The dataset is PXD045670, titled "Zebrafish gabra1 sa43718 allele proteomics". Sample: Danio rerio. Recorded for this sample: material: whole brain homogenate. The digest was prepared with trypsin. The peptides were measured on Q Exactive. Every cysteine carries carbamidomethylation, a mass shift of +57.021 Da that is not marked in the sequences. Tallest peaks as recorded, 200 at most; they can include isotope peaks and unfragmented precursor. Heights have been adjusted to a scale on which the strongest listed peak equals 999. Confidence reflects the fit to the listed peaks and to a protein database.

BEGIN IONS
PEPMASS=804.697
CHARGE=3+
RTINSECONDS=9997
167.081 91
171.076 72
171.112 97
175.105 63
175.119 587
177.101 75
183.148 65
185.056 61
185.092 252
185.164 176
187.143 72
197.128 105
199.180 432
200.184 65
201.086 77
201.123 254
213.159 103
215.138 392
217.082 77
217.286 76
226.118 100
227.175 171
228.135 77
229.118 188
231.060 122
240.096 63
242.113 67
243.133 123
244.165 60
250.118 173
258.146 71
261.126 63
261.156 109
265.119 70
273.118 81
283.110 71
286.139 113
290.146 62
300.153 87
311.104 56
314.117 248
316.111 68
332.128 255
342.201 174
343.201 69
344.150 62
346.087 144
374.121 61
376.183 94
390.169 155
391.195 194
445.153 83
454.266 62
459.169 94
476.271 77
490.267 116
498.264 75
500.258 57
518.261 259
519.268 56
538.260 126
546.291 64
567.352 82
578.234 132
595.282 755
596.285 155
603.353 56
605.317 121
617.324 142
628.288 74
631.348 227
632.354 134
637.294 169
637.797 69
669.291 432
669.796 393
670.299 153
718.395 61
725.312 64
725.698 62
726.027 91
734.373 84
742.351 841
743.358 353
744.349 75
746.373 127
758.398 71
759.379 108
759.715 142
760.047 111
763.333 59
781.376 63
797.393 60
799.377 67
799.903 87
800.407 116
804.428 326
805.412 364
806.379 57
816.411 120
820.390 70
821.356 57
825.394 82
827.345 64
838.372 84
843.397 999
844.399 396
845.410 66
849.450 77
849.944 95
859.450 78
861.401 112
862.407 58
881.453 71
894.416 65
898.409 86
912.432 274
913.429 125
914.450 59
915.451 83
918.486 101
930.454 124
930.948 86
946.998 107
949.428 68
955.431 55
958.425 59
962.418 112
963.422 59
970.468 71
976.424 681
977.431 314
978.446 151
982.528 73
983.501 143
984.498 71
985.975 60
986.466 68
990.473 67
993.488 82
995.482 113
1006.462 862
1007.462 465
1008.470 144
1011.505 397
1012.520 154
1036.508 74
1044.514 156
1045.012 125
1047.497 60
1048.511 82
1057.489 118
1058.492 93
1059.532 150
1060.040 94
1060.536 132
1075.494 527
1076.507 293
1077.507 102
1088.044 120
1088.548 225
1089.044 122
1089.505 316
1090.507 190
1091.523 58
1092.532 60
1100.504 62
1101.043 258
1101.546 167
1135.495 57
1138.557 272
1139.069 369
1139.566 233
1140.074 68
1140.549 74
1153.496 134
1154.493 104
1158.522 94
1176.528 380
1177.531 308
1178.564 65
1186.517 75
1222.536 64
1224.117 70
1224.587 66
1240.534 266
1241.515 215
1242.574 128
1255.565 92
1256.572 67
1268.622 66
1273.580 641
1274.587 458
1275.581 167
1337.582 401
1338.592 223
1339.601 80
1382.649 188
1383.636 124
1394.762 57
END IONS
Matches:
- KM[Oxidation]EIIDDDVPSM[Oxidation]YTFGFTDR | 0.99
Molecular formula: C105H158N24O37S2; Theoretical neutral mass: 2411.0661 Da; Intensity explained: 60%; Bonds covered: 16 of 19; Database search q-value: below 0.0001; Source protein: Crystallin, beta B1,-like 2 (crybb1l2, A7E2K5); Position in protein: 136-155
Matched peaks: 843.397: y7, 1006.462: y8, 742.351: y6, 595.282: y5, 976.424: b8, 1273.580: y11-CH4SO, 175.119: y1, 1075.494: b9, 1007.462: y8 iso1, 1274.587: y11-CH4SO iso1, 669.291: y11 2+, 199.180: int. II-CO, 1337.582: y11, 844.399: y7 iso1, 669.796: y11 2+ iso1, 215.138: int. EI-CO, 1176.528: y10-CH4SO, 743.358: y6 iso1, 1089.505: y9-CH4SO, 977.431: b8 iso1, 1177.531: y10-CH4SO iso1, 1076.507: b9 iso1, 912.432: b8-CH4SO, 1240.534: y10, 518.261: b4, 332.128: int. PSM[Oxidation], 201.123: int. ID-CO, 185.092: int. PS, 314.117: int. PSM[Oxidation]-H2O, 631.348: b5, 1338.592: y11 iso1, 391.195: y3, 1090.507: y9-CH4SO iso1, 229.118: int. ID, 342.201: int. IID, 227.175: int. II, 637.294: y11-CH4SO 2+, 1275.581: y11-CH4SO iso2, 596.285: y5 iso1, 390.169: int. M[Oxidation]EI, 670.299: y11 2+ iso2, 346.087: int. DDD, 1008.470: y8 iso2, 632.354: b5 iso1, 1153.496: y9, 746.373: b6, 538.260: y4, 913.429: b8-CH4SO iso1, 243.133: int. EI, 231.060: int. DD, 1057.489: b9-H2O, 490.267: a4, 861.401: b7, 197.128: int. VP, 1154.493: y9 iso1, 1077.507: b9 iso2, 459.169: int. IDDD, 1058.492: b9-H2O iso1, 167.081: int. PS-H2O, 445.153: int. DDDV, 825.394: y7-H2O, 567.352: b5-CH4SO, 273.118: y2-NH3, 1339.601: y11 iso2, 217.082: int. TD, 283.110: int. M[Oxidation]Y-CO, 265.119: int. YT, 343.201: int. IID iso1, 637.797: y11-CH4SO 2+ iso1, 200.184: int. II-CO iso1, 454.266: b4-CH4SO, 290.146: y2, 1047.497: a9, 958.425: b8-H2O, 862.407: b7 iso1, 1135.495: y9-H2O, 500.258: b4-H2O, 519.268: b4 iso1, 311.104: int. M[Oxidation]Y, 603.353: a5